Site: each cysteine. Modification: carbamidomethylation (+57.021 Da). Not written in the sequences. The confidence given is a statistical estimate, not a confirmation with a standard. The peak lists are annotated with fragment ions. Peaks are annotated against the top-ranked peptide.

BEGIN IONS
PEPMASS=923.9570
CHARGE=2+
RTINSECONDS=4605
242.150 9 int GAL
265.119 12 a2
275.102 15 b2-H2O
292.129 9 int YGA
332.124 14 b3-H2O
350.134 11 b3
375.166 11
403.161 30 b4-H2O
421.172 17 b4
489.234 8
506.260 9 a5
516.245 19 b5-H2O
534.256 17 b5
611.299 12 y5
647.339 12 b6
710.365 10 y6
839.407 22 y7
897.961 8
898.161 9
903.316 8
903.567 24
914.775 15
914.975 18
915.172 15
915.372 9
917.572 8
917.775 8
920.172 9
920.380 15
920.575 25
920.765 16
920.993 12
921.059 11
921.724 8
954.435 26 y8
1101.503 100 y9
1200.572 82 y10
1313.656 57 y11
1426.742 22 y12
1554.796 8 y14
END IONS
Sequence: EYGALLVFDEVMTGFR - very high, 99%
PTMs: none
Chemical formula: C85H127N19O25S
Precursor mass error: +1.3 ppm
Intensity explained: 69%
Protein: Glutamate-1-semialdehyde 2,1-aminomutase (hemL, Q55665)
Stretches of unproven order: E1-Y2, M12-R16

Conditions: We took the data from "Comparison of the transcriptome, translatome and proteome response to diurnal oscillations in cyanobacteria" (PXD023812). Sample origin: Synechocystis sp. PCC 6803 substr. GT-I. The peptides come from proteins digested with trypsin. The peptide ions were fragmented by HCD; the mass spectrometer was Q Exactive HF.